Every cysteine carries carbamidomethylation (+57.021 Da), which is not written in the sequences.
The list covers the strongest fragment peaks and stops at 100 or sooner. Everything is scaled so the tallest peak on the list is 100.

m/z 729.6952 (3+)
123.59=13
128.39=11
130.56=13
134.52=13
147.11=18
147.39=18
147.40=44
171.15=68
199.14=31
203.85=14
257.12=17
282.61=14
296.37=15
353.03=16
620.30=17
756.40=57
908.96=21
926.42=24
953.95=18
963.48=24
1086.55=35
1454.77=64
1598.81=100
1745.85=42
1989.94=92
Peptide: VVGDAM[+15.9949]SGPASLGAERPLSGGDK
Confidence in the match: 90%
Modified residues: oxidation on M6
Monoisotopic mass: 2186.0637 Da
Error: +0.0 ppm
Share of listed intensity explained: 58%
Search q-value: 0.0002
Precursor neutral mass: 2186.064 Da
Order not shown by the fragments: G3-D4, P9-L12, G13-G21
Labelled peaks: 147.11 is y1 | 171.15 is a2 | 199.14 is b2 | 756.40 is y16^2 | 908.96 is y19^2 | 963.48 is b21^2 | 1086.55 is y11 | 1454.77 is y15 | 1598.81 is y17 | 1745.85 is y18

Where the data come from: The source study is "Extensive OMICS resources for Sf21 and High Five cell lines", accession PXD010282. The study's record names Spodoptera frugiperda and Trichoplusia ni. Sample conditions: strain: High Five; material: cells; extract: tryptic peptides, high pH reversed-phase prefractionated; method: MaxQuant Andromeda peak list, HCD FTMS. Peptides were generated by digestion with trypsin. Where isotope peaks gave a fragment's charge, it was converted to its singly charged m/z.